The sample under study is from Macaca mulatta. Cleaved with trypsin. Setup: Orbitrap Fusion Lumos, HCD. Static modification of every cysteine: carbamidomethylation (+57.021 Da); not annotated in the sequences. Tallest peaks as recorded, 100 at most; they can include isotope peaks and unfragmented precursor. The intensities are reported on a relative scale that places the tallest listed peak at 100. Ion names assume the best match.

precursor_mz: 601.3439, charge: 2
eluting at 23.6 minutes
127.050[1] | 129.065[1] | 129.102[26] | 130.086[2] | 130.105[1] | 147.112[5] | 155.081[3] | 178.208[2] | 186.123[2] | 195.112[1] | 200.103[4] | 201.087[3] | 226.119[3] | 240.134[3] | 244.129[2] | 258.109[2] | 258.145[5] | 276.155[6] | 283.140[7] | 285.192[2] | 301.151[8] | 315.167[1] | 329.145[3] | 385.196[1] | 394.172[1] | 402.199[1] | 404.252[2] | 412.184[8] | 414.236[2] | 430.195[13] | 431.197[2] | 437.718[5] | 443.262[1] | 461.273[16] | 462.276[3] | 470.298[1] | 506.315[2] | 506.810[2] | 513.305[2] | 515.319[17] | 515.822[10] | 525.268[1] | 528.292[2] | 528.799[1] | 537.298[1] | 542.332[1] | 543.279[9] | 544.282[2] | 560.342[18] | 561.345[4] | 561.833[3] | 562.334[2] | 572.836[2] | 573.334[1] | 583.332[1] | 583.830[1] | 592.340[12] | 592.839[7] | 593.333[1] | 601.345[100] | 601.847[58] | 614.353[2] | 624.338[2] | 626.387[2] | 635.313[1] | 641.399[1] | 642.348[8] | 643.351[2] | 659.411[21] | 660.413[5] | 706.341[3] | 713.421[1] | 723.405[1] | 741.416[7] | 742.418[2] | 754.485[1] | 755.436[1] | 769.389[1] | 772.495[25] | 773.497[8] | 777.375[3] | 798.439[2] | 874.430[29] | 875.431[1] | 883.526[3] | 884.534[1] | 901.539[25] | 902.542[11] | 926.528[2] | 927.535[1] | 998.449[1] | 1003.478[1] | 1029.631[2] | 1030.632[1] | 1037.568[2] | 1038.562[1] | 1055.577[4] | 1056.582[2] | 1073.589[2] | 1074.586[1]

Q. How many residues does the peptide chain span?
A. Peptide length = 11 residues.

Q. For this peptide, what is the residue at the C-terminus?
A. The residue is lysine (K).

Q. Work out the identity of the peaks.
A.
p++ 601.345
p++ iso1 601.847
y1-H2O 129.102
y8 901.539
y7 772.495
y6 659.411
y5 560.342
y9++ 515.319
y4 461.273
b4 430.195
p-H2O++ 592.340
y8 iso1 902.542
y9++ iso1 515.822
b5 543.279
y7 iso1 773.497
b6 642.348
b3 301.151
b4-H2O 412.184
b7 741.416
b3-H2O 283.140
p-H2O++ iso1 592.839
y2 276.155
y2-H2O 258.145
y1 147.112
y6 iso1 660.413
y5 iso1 561.345
b10 1055.577
y8-H2O 883.526
y4 iso1 462.276
internal GK 186.123
b6 iso1 643.351
y3 404.252
y9-NH3++ 506.810
b9 926.528
b5 iso1 544.282
b7 iso1 742.418
y10++ 572.836
b4 iso1 431.197
b10 iso1 1056.582
y9-H2O++ 506.315
b10++ 528.292
internal DK 244.129
a6 614.353
b6-H2O 624.338
internal VGKE 414.236
y1-NH3 130.086
b8 798.439
internal VGK 285.192
y9 1029.631
b10-H2O 1037.568
b5-H2O 525.268
y8-H2O iso1 884.534
y7-H2O 754.485
y4-H2O 443.262
b7-H2O 723.405
y5-H2O 542.332
b10++ iso1 528.799
y10++ iso1 573.334
b9 iso1 927.535
y6-H2O 641.399
y1-H2O iso1 130.105
internal KELV 470.298
internal GKE 315.167
y9 iso1 1030.632
a7 713.421
a4 402.199

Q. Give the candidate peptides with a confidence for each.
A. GDKELVVGKEK - high, 99%
Probably co-isolated: AGAEPASEREVS, charge 2, m/z 601.79; its peaks: b2 129.065, b3 200.103, b4 329.145, y6 706.341, y7 777.375, y8 874.430, y9 1003.478